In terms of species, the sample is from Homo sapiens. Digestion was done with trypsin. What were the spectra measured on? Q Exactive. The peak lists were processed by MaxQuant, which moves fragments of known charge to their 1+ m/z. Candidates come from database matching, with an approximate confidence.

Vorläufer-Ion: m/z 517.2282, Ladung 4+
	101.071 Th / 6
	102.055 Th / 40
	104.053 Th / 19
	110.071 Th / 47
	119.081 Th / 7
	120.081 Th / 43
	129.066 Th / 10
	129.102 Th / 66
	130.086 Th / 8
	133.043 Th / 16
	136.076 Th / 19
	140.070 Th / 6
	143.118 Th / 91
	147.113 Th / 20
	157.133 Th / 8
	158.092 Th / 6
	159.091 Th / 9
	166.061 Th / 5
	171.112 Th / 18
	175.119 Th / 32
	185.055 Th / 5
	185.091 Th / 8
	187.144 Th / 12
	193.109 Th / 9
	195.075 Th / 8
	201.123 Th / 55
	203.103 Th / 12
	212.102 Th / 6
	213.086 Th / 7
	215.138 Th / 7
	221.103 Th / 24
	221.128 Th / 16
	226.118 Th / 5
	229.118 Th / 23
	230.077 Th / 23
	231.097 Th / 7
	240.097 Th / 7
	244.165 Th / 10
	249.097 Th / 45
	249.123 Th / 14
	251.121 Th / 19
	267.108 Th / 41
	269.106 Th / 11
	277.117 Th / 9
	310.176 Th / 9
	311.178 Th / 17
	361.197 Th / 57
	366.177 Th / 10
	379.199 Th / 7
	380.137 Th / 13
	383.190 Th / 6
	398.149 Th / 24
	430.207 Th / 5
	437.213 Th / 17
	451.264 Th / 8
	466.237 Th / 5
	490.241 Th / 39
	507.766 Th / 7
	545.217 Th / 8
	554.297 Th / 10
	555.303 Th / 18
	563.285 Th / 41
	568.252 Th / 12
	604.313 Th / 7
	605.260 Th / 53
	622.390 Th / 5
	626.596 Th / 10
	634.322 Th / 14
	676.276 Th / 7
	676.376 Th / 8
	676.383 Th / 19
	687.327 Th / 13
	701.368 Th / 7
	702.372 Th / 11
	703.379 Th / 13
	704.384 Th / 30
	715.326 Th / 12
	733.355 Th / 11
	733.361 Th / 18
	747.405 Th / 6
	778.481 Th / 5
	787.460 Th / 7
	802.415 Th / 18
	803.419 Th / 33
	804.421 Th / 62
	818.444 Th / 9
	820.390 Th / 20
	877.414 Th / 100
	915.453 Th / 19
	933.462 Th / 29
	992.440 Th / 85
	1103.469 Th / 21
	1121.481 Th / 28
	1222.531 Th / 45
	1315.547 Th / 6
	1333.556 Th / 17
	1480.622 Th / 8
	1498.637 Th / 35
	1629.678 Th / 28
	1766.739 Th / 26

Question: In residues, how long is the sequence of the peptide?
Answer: The peptide has 17 residues.

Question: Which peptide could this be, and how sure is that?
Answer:
- AVEHMFETEDGSKDEWR, 99%

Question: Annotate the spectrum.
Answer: 102.055 is imm(E) | 104.053 is imm(M) | 110.071 is imm(H) | 120.081 is imm(F) | 143.118 is a2 | 158.092 is y1-NH3 | 159.091 is imm(W) | 171.112 is b2 | 175.119 is y1 | 201.123 is internal VE-CO | 203.103 is internal ET-CO | 213.086 is internal ET-H2O | 229.118 is internal VE | 231.097 is internal ET | 249.097 is internal EH-H2O | 249.123 is internal FE-CO | 267.108 is internal EH | 269.106 is internal HM | 277.117 is internal FE | 361.197 is y2 | 366.177 is internal VEH | 380.137 is internal EHM-H2O | 398.149 is internal EHM | 430.207 is y7-H2O++ | 437.213 is b4 | 490.241 is y3 | 545.217 is internal EHMF | 568.252 is b5 | 605.260 is y4 | 687.327 is a6 | 715.326 is b6 | 733.361 is y5 | 820.390 is y6 | 877.414 is y7 | 992.440 is y8 | 1103.469 is y9-H2O | 1121.481 is y9 | 1222.531 is y10 | 1480.622 is y12-H2O | 1498.637 is y12 | 1629.678 is y13 | 1766.739 is y14

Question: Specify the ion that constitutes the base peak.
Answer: m/z 877.414 is labelled y7, which refers to the last 7 residues (GSKDEWR), charge 1+.

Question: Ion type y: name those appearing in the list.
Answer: y1, y2, y3, y4, y5, y6, y7, y8, y9, y10, y12, y13 and y14.

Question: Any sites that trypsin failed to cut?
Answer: 1 found, after K13.

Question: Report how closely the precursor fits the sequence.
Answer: theoretical_mz=517.2285; error=-0.5 ppm.